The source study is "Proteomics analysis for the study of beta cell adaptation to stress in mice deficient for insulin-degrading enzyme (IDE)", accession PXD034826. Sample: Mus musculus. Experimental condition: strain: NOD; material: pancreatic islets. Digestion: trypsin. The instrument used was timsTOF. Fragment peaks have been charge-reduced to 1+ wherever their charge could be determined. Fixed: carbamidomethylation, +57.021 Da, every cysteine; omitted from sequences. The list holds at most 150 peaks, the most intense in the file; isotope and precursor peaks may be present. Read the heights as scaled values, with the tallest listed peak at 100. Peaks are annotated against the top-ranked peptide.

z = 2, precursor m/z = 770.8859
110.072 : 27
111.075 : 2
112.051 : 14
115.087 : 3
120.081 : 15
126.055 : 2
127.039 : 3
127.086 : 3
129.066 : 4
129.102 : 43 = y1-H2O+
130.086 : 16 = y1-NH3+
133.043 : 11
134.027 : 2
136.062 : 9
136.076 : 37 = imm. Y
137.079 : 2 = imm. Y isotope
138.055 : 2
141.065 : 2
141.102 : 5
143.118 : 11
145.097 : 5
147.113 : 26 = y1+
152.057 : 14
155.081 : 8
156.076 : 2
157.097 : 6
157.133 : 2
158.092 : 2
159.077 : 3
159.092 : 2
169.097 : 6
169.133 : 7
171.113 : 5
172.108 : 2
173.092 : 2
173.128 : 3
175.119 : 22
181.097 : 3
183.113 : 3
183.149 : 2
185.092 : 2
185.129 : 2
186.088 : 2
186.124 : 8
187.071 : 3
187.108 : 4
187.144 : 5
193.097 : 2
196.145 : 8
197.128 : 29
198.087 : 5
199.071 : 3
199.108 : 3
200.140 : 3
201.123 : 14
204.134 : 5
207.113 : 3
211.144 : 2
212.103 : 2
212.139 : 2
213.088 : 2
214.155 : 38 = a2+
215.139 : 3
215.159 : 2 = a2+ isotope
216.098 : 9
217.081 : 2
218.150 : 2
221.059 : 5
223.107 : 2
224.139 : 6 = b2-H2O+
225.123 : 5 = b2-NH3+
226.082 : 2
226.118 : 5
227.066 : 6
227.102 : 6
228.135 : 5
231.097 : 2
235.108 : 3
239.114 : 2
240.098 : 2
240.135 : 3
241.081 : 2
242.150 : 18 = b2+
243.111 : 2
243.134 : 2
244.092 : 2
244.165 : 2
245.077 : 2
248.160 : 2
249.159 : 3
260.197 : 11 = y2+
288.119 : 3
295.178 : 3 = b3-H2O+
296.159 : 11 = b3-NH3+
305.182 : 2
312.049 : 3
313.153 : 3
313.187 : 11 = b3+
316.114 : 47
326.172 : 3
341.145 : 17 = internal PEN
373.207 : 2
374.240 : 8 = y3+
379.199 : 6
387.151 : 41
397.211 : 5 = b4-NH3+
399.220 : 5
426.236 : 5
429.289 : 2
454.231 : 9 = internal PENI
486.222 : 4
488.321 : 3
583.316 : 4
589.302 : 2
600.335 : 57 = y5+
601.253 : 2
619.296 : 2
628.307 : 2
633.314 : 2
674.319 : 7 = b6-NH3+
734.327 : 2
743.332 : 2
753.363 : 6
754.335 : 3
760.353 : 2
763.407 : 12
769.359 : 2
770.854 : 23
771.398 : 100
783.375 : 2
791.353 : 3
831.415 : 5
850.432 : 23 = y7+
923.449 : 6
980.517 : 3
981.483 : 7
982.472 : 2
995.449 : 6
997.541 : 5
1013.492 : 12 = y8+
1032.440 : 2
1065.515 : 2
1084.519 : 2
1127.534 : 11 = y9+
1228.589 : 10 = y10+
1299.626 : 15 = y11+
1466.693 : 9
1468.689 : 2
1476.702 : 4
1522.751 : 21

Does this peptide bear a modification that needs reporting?
The answer is no.

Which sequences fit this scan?
QLATNYSYPENIK (confidence 99%)

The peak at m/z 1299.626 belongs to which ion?
At m/z 1299.626: y11+, corresponding to the last 11 residues (ATNYSYPENIK), charge 1+.

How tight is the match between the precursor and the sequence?
The calculated m/z is 770.8857, so the error is +0.2 ppm.

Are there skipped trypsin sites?
Zero.

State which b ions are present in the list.
b2 and b3.